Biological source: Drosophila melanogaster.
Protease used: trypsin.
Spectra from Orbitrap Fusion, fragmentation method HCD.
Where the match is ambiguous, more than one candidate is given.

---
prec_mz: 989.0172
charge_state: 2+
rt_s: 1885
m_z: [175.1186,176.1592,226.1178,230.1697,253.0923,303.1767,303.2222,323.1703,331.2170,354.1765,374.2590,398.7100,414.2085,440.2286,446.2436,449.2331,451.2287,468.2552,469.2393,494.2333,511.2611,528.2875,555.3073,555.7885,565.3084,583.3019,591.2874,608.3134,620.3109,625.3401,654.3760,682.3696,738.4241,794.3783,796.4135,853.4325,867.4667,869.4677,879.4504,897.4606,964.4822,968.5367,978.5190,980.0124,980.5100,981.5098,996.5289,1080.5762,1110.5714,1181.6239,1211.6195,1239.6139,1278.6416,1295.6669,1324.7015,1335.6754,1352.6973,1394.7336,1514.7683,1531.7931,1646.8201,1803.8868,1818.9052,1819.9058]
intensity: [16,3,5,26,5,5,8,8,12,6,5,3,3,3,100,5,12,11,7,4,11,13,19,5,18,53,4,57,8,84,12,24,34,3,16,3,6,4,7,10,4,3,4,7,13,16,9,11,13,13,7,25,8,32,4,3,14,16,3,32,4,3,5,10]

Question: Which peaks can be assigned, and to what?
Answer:
y1+: 175.1186
internal-PQ: 226.1178
whole tag: 230.1697
internal-DH: 253.0923
y2+: 303.1767
a1+: 303.2222
internal-PPQ: 323.1703
b1+: 331.2170
internal-PQQ: 354.1765
y3-NH3+: 414.2085
b2+: 446.2436
internal-PPQQ: 451.2287
y4-NH3+: 511.2611
y4+: 528.2875
a3+: 555.3073
b8++: 555.7885
b3+: 583.3019
y5-NH3+: 608.3134
b9++: 620.3109
y5+: 625.3401
a4+: 654.3760
b4+: 682.3696
y6+: 738.4241
b5+: 796.4135
y7+: 867.4667
a6+: 869.4677
b6-H2O+: 879.4504
b6+: 897.4606
y8-NH3+: 964.4822
a7+: 968.5367
b7-H2O+: 978.5190
precursor-H2O++: 980.0124
precursor-NH3++: 980.5100
y8+: 981.5098
b7+: 996.5289
y9+: 1080.5762
b8+: 1110.5714
y10+: 1181.6239
a9+: 1211.6195
b9+: 1239.6139
y11-NH3+: 1278.6416
y11+: 1295.6669
a10+: 1324.7015
b10-NH3+: 1335.6754
b10+: 1352.6973
y12+: 1394.7336
y13-NH3+: 1514.7683
y13+: 1531.7931
y14+: 1646.8201

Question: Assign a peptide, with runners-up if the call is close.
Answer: [+229.1629]-TDHVNTVNELPPQQR
Probability correct: 99%
Also possible: none in contention

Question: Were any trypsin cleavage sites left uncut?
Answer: None were missed.

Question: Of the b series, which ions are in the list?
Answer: b1, b2, b3, b4, b5, b6, b7, b8, b9 and b10.

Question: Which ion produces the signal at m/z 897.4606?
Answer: m/z: 897.4606 | Ion: b6+ | Description: the first 6 residues (TDHVNT), charge 1+

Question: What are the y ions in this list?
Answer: y1, y2, y4, y5, y6, y7, y8, y9, y10, y11, y12, y13 and y14.